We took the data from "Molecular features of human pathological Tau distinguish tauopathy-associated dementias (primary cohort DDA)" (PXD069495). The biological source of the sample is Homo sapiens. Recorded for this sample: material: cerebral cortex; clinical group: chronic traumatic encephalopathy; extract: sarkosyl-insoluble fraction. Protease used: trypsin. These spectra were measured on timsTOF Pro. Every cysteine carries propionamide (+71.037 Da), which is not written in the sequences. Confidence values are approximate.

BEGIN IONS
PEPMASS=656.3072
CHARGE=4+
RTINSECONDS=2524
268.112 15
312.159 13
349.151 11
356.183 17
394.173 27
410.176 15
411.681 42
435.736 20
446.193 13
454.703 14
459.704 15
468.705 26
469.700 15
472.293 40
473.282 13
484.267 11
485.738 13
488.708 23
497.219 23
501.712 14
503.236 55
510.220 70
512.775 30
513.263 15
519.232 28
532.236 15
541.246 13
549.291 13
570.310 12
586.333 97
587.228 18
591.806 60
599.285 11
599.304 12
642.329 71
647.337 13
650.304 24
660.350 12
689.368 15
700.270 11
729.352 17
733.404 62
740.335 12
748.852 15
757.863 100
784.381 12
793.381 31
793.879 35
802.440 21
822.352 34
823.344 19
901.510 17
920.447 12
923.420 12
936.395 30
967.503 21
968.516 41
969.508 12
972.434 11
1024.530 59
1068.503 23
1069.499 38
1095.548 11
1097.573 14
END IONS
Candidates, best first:
  HVHEFGDNTAGCTSAGPHFNPLSR, 99%
Modifications: only the fixed ones; Elemental formula: C112H164N36O36S; Calculated monoisotopic mass: 2621.1830 Da; Error: +6.4 ppm; Backbone bonds with an ion: 15 of 23; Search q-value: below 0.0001; Species: Homo sapiens; Termini: one end was not made by the enzyme
Marked peaks: 356.18 b3-H2O; 411.68 b7++; 435.74 y7++; 459.70 b8-H2O++; 468.71 b8++; 472.29 y4; 484.27 y8++; 503.24 b4; 510.22 b9-H2O++; 512.78 y9++; 519.23 b9++; 586.33 y5; 591.81 y11++; 642.33 y12++; 650.30 b5; 729.35 y13++; 733.40 y6; 748.85 y14-H2O++; 757.86 y14++; 784.38 y15-H2O++; 793.38 y15++; 793.88 y15++ 13C; 822.35 b7; 936.40 b8; 967.50 y8; 1024.53 y9